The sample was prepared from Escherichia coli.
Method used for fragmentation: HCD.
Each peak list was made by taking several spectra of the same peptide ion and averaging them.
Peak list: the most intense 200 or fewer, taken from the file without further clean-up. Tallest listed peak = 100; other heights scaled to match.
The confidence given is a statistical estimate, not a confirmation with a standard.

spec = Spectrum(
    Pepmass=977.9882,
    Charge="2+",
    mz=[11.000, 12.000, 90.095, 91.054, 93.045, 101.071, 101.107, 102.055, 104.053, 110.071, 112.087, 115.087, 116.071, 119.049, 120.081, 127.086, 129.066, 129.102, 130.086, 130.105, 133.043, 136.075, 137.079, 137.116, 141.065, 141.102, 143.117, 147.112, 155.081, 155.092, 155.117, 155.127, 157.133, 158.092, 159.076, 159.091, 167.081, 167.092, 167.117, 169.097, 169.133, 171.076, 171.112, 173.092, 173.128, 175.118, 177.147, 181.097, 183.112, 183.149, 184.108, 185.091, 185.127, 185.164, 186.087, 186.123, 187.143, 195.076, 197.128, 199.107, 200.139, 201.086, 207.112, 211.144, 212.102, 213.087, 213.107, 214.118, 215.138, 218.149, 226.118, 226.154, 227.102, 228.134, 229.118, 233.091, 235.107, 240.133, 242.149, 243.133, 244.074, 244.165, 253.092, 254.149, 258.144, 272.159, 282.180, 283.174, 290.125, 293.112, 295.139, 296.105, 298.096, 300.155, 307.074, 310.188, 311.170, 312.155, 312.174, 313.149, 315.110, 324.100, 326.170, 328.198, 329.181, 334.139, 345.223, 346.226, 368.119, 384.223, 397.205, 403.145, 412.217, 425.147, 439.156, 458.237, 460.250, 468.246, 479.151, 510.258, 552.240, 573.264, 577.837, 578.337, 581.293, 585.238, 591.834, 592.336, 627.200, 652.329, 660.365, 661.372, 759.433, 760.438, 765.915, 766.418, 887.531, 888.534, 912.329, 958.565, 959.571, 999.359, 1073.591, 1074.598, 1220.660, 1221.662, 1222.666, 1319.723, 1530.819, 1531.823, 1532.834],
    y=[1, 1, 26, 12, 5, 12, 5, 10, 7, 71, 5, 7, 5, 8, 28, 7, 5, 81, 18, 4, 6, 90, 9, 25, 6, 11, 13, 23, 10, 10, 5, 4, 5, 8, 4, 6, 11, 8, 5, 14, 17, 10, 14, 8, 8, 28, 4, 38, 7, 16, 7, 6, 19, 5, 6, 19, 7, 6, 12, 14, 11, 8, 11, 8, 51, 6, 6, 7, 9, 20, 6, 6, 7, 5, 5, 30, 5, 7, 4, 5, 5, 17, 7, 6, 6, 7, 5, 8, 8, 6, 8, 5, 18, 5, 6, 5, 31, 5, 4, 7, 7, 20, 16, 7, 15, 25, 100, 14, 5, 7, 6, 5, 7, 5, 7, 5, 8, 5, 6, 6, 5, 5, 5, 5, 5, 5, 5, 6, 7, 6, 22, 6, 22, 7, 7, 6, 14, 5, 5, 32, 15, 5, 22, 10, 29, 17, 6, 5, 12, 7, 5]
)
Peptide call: YC[+57.0215]TPNVFDAKVTVDGLR (99%)
Source protein: Phosphoserine aminotransferase (serC, P23721)
Protein positions: 113-129
Order taken from the database: Y1-C2, P4-N5, T12-V13, G15-L16
Ions assigned: 101.107 immonium K, 112.087 immonium R-NH3, 120.081 immonium F, 133.043 immonium C(cam), 136.075 immonium Y, 137.079 immonium Y M+1, 158.092 y1-NH3, 175.118 y1, 295.139 int TPN-H2O, 296.105 a2, 311.170 int PNV, 312.174 int PNV M+1, 313.149 int TPN, 324.100 b2, 328.198 y3-NH3, 334.139 int FDA, 345.223 y3, 346.226 y3 M+1, 412.217 int TPNV, 425.147 b3, 458.237 int PNVF, 460.250 y4, 573.264 int PNVFD, 660.365 y6, 661.372 y6 M+1, 759.433 y7, 760.438 y7 M+1, 765.915 y14^2, 766.418 y14^2 M+1, 887.531 y8, 888.534 y8 M+1, 958.565 y9, 959.571 y9 M+1, 1073.591 y10, 1074.598 y10 M+1, 1220.660 y11, 1221.662 y11 M+1, 1222.666 y11 M+2, 1319.723 y12, 1530.819 y14, 1531.823 y14 M+1, 1532.834 y14 M+2